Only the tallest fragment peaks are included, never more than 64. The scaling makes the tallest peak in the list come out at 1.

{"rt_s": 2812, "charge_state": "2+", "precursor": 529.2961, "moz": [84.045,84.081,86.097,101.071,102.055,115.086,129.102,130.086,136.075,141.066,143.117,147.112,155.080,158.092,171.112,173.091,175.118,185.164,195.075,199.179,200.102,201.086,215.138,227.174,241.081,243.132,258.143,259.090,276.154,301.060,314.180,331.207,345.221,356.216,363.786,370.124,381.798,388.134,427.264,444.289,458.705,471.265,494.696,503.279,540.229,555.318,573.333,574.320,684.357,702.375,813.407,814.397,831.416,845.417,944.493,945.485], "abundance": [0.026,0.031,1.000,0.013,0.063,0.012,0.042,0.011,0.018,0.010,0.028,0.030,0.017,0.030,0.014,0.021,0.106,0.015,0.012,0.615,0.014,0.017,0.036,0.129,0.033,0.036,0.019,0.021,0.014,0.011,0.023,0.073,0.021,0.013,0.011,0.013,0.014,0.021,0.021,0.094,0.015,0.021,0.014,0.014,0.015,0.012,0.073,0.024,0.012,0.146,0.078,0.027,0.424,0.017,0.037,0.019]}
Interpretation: LIEEELGVR
Estimated confidence: almost certain
Modifications: none; Molecular formula: C46H80N12O16; Theoretical neutral mass: 1056.5815 Da; Share of listed intensity explained: 87%; Bond coverage: 7 of 8; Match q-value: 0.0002; From protein: PhoH-like protein (ybeZ, A0A0K2GJL4); Residues: 32-40; Species: Nitrospira moscoviensis; Observed mass: 1056.578 Da
Annotated peaks: 86.097 -> L/I immonium; 199.179 -> a2; 831.416 -> y7; 702.375 -> y6; 227.174 -> b2; 175.118 -> y1; 444.289 -> y4; 813.407 -> y7-H2O; 331.207 -> y3; 573.333 -> y5; 102.055 -> E immonium; 944.493 -> y8; 243.132 -> internal-IE; 215.138 -> internal-IE-CO; 241.081 -> internal-EE-H2O; 158.092 -> y1-NH3; 143.117 -> internal-LG-CO; 814.397 -> y7-NH3; 84.045 -> E-H2O immonium; 314.180 -> y3-NH3; 259.090 -> internal-EE; 427.264 -> y4-NH3; 388.134 -> internal-EEE; 171.112 -> internal-LG; 356.216 -> b3; 370.124 -> internal-EEE-H2O; 684.357 -> y6-H2O; 555.318 -> y5-H2O

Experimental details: The sample was prepared from Nitrospira moscoviensis. Enzyme: trypsin. Spectra were acquired on Q Exactive.